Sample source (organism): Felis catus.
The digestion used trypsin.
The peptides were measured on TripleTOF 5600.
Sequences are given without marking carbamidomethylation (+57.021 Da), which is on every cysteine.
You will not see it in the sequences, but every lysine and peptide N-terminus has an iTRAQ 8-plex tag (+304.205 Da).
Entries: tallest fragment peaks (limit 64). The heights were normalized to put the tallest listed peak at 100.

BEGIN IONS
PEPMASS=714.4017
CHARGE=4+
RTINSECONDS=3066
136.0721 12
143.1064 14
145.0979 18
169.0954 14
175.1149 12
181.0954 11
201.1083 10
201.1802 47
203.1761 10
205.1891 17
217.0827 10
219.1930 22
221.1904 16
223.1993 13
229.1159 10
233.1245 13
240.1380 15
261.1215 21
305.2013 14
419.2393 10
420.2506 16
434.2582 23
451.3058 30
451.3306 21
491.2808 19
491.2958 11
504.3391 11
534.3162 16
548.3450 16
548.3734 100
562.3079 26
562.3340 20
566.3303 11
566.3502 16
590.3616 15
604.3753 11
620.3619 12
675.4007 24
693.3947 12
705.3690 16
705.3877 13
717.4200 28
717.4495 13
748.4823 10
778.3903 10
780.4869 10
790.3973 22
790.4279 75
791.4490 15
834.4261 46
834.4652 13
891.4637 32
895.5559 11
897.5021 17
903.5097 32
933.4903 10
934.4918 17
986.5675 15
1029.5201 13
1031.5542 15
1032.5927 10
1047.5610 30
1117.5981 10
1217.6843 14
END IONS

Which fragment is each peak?
434.2582	b1
491.2808	b2
534.3162	a3
548.3734	y2
562.3079	b3
675.4007	b4
748.4823	y4
790.4279	b5
895.5559	y5
903.5097	b6
1047.5610	b8
1217.6843	b10

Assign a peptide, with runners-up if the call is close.
EGALDLSGLGAIDTTQLFSLPK 99%

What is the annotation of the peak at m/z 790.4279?
The peak at m/z 790.4279 is b5: the first 5 residues (EGALD), charge 1+.

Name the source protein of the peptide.
phosphoenolpyruvate carboxykinase (GTP) (PCK2, A0ABI7ZXR9), residues 579 to 600.

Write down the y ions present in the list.
y2, y4 and y5.